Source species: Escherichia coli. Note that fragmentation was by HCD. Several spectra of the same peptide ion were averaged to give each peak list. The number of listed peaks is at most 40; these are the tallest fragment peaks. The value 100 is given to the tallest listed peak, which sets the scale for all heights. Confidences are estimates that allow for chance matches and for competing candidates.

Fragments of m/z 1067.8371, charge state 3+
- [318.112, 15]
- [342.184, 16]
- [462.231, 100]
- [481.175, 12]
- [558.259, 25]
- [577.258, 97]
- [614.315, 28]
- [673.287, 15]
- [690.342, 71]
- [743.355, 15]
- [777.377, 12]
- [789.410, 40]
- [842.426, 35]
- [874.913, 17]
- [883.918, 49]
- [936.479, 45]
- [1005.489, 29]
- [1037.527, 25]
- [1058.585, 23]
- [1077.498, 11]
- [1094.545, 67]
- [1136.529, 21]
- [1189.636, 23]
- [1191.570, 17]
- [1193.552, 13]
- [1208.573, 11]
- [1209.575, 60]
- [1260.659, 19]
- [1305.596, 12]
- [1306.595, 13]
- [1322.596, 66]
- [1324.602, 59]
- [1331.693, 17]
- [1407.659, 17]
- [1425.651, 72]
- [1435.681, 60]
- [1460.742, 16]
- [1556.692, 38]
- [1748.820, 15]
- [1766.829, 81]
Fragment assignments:
462.231	y4
577.258	y5 +N(+0.98)
690.342	y6 +I
789.410	y7 +V
936.479	y8 +F
1037.527	y9 +T
1094.545	y10 +G
1209.575	y11 +N(+0.98)
1324.602	y12 +D
1425.651	y13 +T
1556.692	y14 +M
1766.829	y16 +PL
883.918	y16 2+
614.315	b5
743.355	b6 +E
842.426	b7 +V
1005.489	b8 +Y
1136.529	b9 +M
1193.552	b10 +G
1322.596	b11 +E
1435.681	b12 +I
1191.570	y11-H2O
1306.595	y12-H2O
1748.820	y16-H2O
874.913	y16-H2O 2+
318.112	internal MGE
342.184	internal PLM
481.175	internal YMGE
558.259	internal PLMTD
673.287	internal PLMTDN(+0.98)
Sequence: DIKEQEVYMGEIPLMTDN(+0.98)GTFVIN(+0.98)GTER [0.99]
Molecular formula: C138H217N33O50S2; Backbone bonds with an ion: 19 of 27; Protein match: DNA-directed RNA polymerase subunit beta (rpoB, P0A8V2); Location: 116-143; Taxon: Escherichia coli